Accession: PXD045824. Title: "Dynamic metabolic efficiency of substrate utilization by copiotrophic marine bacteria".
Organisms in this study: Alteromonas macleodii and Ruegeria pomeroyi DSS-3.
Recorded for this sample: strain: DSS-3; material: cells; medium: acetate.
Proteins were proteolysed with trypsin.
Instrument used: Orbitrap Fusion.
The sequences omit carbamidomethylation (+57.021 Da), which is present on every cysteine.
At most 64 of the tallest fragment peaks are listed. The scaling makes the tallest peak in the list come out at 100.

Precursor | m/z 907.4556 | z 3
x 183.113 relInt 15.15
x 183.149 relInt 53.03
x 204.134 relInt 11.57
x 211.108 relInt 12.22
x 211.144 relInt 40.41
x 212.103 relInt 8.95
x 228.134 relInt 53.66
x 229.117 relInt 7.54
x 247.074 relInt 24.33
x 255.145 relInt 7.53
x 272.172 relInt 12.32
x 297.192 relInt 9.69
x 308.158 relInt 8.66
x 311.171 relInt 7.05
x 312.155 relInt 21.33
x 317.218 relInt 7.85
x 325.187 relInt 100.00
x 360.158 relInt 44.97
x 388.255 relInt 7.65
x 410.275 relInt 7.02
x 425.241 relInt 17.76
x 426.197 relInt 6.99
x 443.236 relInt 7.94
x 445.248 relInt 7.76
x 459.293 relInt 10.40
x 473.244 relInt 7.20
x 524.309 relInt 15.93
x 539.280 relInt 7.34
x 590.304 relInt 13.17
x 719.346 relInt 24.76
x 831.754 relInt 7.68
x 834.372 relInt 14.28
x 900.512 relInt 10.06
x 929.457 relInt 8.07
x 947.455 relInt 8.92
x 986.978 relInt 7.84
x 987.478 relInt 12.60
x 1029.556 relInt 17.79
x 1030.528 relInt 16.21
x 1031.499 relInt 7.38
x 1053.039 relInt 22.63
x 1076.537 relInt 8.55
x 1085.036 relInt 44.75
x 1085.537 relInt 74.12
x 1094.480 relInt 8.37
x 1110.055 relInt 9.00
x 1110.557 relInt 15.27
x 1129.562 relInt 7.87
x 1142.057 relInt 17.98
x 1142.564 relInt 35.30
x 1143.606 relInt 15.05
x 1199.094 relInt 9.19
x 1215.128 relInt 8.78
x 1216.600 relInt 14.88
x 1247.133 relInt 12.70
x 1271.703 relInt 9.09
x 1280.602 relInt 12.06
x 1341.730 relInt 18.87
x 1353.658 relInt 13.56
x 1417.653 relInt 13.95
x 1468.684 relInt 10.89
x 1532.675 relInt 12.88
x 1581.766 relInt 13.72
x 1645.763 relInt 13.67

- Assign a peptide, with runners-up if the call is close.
  INPLNPVDLVIDHSVM(ox)IDEFGNPR
Conf.: 0.90

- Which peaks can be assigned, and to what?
  * 325.187 = b3
* 1085.537 = y19++ M+1
* 228.134 = b2
* 183.149 = int. PL-CO
* 1085.036 = y19++
* 211.144 = int. PL
* 1142.564 = y20++ M+1
* 719.346 = y6
* 1053.039 = y19-CH4SO++
* 312.155 = int. PVD
* 1142.057 = y20++
* 425.241 = int. PVDL
* 524.309 = int. PVDLV
* 1110.557 = y20-CH4SO++ M+1
* 1216.600 = b22-NH3++
* 834.372 = y7
* 1417.653 = y12
* 1581.766 = y14-CH4SO
* 1645.763 = y14
* 1353.658 = y12-CH4SO
* 590.304 = y5
* 1532.675 = y13
* 1247.133 = y22++
* 987.478 = y17++ M+1
* 272.172 = y2
* 211.108 = b2-NH3
* 1280.602 = y11
* 1468.684 = y13-CH4SO
* 297.192 = a3
* 1110.055 = y20-CH4SO++
* 212.103 = int. NP
* 947.455 = y8
* 1215.128 = y22-CH4SO++
* 308.158 = b3-NH3
* 929.457 = y16++
* 443.236 = y4
* 1129.562 = y10-CH4SO
* 986.978 = y17++
* 831.754 = y22+++
* 229.117 = int. DL
* 255.145 = y2-NH3
* 311.171 = int. NPV
* 426.197 = int. NPVD
Probably co-isolated: MDLIAQLEAEQIAALGK [z=2] - y2 204.134, b2 247.074, y3 317.218, b3 360.158, y4 388.255, y5 459.293, b4 473.244, y9 900.512, y10 1029.556, y13 1341.730